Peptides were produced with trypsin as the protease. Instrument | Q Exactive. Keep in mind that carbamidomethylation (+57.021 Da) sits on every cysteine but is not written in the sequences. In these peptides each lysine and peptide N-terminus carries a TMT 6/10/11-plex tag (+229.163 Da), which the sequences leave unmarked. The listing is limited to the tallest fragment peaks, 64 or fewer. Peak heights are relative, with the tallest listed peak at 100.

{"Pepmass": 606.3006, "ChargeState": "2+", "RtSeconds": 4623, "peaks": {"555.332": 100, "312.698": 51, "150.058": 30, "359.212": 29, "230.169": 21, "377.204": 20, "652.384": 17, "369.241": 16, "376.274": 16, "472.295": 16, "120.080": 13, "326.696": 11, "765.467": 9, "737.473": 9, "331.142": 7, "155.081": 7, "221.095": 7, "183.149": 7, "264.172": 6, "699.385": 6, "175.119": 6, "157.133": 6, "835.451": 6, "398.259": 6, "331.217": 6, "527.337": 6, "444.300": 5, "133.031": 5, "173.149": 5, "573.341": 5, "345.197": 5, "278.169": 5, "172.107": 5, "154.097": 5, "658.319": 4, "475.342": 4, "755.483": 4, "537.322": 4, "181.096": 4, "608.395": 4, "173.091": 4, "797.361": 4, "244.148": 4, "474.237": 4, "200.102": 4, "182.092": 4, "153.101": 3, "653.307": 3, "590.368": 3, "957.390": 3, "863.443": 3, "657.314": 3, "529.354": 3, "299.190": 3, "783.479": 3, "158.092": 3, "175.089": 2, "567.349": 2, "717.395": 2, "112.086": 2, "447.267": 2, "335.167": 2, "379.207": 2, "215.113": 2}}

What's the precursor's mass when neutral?
Using (m/z − 1.00728) × 2, the mass is 1210.587 Da.

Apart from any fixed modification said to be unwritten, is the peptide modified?
Yes. Modification(s): phosphorylation on T3.

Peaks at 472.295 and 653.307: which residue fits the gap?
Peak-to-peak difference 181.012; matches threonine (T) with phosphorylation, residue mass 181.014.

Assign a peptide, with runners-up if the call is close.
{"ELT[Phospho]PLQAM": "99%"}

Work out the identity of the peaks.
* 150.06 = y1
* 221.10 = y2
* 230.17 = intact tag
* 331.14 = y3-H2O
* 331.22 = a1
* 359.21 = b1
* 444.30 = a2
* 472.30 = b2
* 555.33 = b3-H3PO4
* 652.38 = b4-H3PO4
* 653.31 = b3
* 765.47 = b5-H3PO4
* 835.45 = a5
* 863.44 = b5

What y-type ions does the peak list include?
y1 and y2.

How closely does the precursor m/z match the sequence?
By calculation the m/z is 606.3009, which means an error of -0.4 ppm.

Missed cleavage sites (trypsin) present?
Missed cleavages: none.

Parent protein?
WW domain-binding protein 11 (WBP11, Q9Y2W2), residues 326 to 333.